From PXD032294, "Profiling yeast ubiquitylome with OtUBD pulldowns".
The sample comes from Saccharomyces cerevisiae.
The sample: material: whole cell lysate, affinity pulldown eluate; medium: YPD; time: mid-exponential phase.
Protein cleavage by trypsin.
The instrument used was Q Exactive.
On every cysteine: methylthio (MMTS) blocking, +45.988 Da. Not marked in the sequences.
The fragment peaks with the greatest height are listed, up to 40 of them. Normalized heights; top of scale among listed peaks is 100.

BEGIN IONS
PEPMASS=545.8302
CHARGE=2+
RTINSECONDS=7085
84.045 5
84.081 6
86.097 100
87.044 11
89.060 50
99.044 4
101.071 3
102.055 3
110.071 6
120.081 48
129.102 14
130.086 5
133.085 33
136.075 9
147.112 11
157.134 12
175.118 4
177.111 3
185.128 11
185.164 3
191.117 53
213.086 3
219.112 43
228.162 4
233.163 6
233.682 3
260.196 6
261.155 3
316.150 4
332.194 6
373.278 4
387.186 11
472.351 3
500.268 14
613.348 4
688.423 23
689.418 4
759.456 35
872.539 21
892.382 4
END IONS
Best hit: AFIASEVLIK (0.99)
Elemental formula: C52H87N11O14; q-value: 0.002; Protein's organism: Saccharomyces cerevisiae; Observed mass: 1089.646 Da
Peaks accounted for:
mz,ion
147.112,y1
260.196,y2
373.278,y3
472.351,y4
688.423,y6
759.456,y7
872.539,y8
219.112,b2
332.194,b3
129.102,y1-H2O
130.086,y1-NH3
191.117,a2
157.134,int(IA-CO)
185.128,int(IA)
316.150,int(SEV)
387.186,int(ASEV)
84.045,E-H2O immonium
84.081,K-NH3 immonium
86.097,L/I immonium
102.055,E immonium
120.081,F immonium